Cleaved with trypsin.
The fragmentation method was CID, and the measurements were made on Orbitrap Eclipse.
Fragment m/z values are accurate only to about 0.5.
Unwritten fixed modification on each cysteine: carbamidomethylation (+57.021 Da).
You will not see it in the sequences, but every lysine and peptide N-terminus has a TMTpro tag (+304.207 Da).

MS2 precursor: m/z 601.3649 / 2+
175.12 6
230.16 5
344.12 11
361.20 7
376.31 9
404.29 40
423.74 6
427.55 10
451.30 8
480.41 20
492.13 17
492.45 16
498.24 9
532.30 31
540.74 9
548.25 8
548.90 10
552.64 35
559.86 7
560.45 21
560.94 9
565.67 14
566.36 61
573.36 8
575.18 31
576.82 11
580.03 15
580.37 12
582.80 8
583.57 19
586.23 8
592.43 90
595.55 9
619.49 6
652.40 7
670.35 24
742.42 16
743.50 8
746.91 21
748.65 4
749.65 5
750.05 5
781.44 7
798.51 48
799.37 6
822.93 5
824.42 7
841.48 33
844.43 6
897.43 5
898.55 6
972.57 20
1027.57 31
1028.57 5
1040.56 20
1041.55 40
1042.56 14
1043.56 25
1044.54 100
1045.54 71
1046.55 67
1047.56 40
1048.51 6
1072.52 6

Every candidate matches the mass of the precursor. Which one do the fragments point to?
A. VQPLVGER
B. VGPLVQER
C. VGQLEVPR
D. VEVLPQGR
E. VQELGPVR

Answer: A
Series b and y, matched ions: 12 for A, 5 for B, 4 for C, 4 for D and 6 for E.

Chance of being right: 99%
Ions assigned:
592.43  parent-H2O++
798.51  y7
404.29  b1
841.48  b5
1027.57  b7
532.30  b2
670.35  y6
742.42  b4
344.12  y3-NH3
376.31  a1
743.50  b4 isotope
573.36  y5
824.42  b5-NH3
361.20  y3
781.44  y7-NH3
652.40  y6-H2O
799.37  y7 isotope
898.55  b6
175.12  y1
1028.57  b7 isotope